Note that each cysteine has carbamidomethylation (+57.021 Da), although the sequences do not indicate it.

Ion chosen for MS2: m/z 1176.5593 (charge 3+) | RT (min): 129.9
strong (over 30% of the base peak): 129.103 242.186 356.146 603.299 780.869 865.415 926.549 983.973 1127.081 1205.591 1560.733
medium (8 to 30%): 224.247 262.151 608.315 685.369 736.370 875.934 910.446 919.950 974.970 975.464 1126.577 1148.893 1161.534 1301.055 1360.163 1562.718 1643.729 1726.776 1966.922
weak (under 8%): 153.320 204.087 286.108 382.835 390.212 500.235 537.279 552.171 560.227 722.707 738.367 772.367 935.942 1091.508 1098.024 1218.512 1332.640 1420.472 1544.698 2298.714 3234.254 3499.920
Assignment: KLPPPPPQAPPEEENESEPEEPSGVEGAAFQSR via the M+1 peak
P(correct): 90%
Modified residues: none
Monoisotopic mass: 3525.6536 Da
Explained intensity: 69%
Bond coverage: 11 of 32
From protein: Lysine-specific histone demethylase 1A (KDM1A, O60341)
Position in protein: 150-182
Stretches of unproven order: K1-L2, P3-A9, P10-E16, S17-E18, P19-E21, P22-V25, G27-A28, S32-R33
Peak labels:
  242.186 b2
  262.151 y2
  356.146 PEE internal
  390.212 y3
  537.279 y4
  603.299 y12(2+)
  608.315 y5
  736.370 y7
  780.869 y15(2+)
  865.415 y8
  875.934 b16(2+)
  910.446 b17-18(2+)
  926.549 b9
  974.970 b18-18(2+)
  975.464 b18-17(2+)
  983.973 b18(2+)
  1091.508 y11-17
  1161.534 b21(2+)
  1205.591 y12
  1301.055 y24(2+)
  1560.733 y15
  1966.922 b18

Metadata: organism=Homo sapiens. Recorded for this sample: material: cells; strain: 143B.TK- and its rho0 derivative (mixed); method: SILAC labelling, Q Exactive; silac mix: rho0 cells versus parental 143B.TK- cells. The enzyme used for digestion was trypsin. The fragmentation method was HCD.